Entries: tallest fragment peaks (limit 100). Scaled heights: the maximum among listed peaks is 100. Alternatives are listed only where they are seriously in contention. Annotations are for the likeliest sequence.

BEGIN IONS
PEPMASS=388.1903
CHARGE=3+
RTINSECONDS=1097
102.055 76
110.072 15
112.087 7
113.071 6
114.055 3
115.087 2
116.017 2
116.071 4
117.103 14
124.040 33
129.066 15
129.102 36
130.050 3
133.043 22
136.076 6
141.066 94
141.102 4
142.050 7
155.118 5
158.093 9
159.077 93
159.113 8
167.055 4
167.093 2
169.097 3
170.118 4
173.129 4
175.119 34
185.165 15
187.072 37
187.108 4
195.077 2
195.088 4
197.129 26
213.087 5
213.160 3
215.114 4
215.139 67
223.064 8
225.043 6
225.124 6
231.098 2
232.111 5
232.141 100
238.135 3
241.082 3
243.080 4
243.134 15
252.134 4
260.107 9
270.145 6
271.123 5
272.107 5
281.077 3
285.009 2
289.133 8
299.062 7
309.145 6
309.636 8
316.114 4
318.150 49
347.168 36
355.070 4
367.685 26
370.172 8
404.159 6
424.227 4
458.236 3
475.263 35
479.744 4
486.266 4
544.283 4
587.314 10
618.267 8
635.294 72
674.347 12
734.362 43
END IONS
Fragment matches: imm(E) = 102.06; imm(R-NH3) = 112.09; imm(C(cam)) = 133.04; y1-NH3 = 158.09; a2 = 159.08; y1 = 175.12; internal IV-CO = 185.17; b2 = 187.07; internal IV = 213.16; y2-NH3 = 215.11; internal EI-CO = 215.14; internal EI-H2O = 225.12; internal VC[Carbamidomethyl]-CO = 232.11; y2 = 232.14; y4 2+ = 238.14; internal EI = 243.13; internal VC[Carbamidomethyl] = 260.11; internal C[Carbamidomethyl]K = 289.13; y5-H2O 2+ = 309.15; y5-NH3 2+ = 309.64; b3 = 316.11; y5 2+ = 318.15; y3 = 347.17; y6 2+ = 367.69; internal C[Carbamidomethyl]KD = 404.16; y7 2+ = 424.23; y4-NH3 = 458.24; y4 = 475.26; y8-H2O 2+ = 479.74; y5-NH3 = 618.27; y5 = 635.29; y6 = 734.36
ID: GEEIVC[Carbamidomethyl]KDGR
Confidence in the match: confident, 99%
Not ruled out: none found
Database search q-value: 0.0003 | Protein match: Complement factor H (CFH, F7E3H8) | Protein positions: 854-863 | Protein's organism: Equus caballus | Precursor neutral mass: 1161.549 Da | Stretches of unproven order: G1-E2

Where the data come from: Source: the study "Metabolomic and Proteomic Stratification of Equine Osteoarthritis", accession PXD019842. Sample organism: Equus caballus. Sample details: material: synovial fluid; extract: native (no depletion). Protein digestion was performed with trypsin. MS/MS acquired on Q Exactive.